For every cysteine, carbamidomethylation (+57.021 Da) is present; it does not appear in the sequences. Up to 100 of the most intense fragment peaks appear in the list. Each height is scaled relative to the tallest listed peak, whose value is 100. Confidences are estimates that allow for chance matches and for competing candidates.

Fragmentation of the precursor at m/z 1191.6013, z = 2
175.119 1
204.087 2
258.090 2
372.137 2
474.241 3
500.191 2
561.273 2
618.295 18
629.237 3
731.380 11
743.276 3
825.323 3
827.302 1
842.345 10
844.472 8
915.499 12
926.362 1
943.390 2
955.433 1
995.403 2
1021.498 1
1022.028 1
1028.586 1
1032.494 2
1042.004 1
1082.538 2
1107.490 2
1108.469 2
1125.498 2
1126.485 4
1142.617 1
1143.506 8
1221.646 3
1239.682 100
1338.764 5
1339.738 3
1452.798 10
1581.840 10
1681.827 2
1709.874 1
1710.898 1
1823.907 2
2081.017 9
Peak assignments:
  175.119 y1
  258.090 internal-PC
  372.137 internal-PCN
  474.241 y5
  500.191 internal-PCNQ
  561.273 y6
  618.295 y7
  629.237 internal-PCNQE
  731.380 y8
  743.276 internal-PCNQEN
  844.472 y9
  915.499 y10
  1028.586 y11
  1032.494 y20-NH3++
  1082.538 y21-H2O++
  1125.498 b10-H2O
  1126.485 b10-NH3
  1142.617 y12
  1143.506 b10
  1239.682 y13
  1338.764 y14
  1452.798 y15
  1581.840 y16
  1709.874 y17
  2081.017 y20
Leading candidate: LSTPCNQENVPNIALLGSGGGQR, fairly high
Molecular formula: C98H164N32O35S
Theoretical neutral mass: 2381.1758 Da
Cleavages seen: 15 of 22
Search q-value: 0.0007
From protein: Cytosolic phospholipase A2 gamma isoform X1 (pla2g4cl1, A0AC58JN47)
Position in protein: 40-62
Taxon: Danio rerio
Stretches of unproven order: L1-T3, P4-N6, G19-Q22

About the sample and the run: Sample from Danio rerio. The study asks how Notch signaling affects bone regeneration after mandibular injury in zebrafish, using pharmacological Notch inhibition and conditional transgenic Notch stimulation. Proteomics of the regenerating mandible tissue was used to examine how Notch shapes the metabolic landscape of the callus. Conditions of this sample: material: regenerating mandible tissue. Protein digestion was performed with trypsin. Instrument used: Q Exactive HF. Multiply charged fragments may be listed at their singly charged m/z, since the data were charge-deconvoluted.